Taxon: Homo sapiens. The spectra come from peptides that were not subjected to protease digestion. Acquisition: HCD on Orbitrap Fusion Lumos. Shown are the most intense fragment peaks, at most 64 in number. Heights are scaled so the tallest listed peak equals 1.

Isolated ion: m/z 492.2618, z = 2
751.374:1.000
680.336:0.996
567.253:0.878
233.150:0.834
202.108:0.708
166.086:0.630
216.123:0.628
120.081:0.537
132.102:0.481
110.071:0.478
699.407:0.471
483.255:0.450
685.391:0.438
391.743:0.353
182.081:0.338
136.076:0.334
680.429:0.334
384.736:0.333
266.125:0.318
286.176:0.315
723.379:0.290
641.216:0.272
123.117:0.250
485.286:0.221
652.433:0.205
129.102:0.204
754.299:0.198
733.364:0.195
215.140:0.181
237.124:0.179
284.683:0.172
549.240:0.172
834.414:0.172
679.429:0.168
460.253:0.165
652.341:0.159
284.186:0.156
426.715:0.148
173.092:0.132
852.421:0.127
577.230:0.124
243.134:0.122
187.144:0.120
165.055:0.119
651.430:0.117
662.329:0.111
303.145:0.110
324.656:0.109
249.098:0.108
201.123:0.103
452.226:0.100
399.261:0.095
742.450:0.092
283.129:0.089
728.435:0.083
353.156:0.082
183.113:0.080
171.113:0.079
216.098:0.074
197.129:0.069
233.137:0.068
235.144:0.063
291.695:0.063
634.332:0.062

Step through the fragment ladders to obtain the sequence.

Charge 2+ and m/z 492.2618 put the neutral mass of the precursor at 982.509 Da.

With a proton (1.007) as the starting point, the b ladder from the N-terminus reads:
b2 266.125: +265.118 = a gap (could be H + Q, in either order)
b3 353.156: +87.031 = S
b4 452.226: +99.070 = V
b5 567.253: +115.027 = D
b6 680.336: +113.083 = L/I
b7 751.374: +71.038 = A
b8 852.421: +101.047 = T
Last b ion to MH+ minus water: 113.08 = L/I

Result: <265.118>SVDLATL, incomplete where a mass is shown. L stands for leucine or isoleucine, which have the same mass.

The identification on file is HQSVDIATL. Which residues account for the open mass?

265.118: HQ, 265.117 by calculation
Total: 982.508 Da calculated, 982.509 Da from the precursor.

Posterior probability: 99%
Peaks accounted for: {"immonium H": 110.071, "y1": 132.102, "internal-AT": 173.092, "y2-H2O": 215.140, "internal-QS": 216.098, "y2": 233.150, "b2-NH3": 249.098, "b2": 266.125, "y3-H2O": 286.176, "b3": 353.156, "y4-H2O": 399.261, "b8 2+": 426.715, "b4": 452.226, "parent-H2O 2+": 483.255, "b5-H2O": 549.240, "b5": 567.253, "a6": 652.341, "b6-H2O": 662.329, "b6": 680.336, "a7": 723.379, "b7-H2O": 733.364, "b7": 751.374, "b8-H2O": 834.414, "b8": 852.421}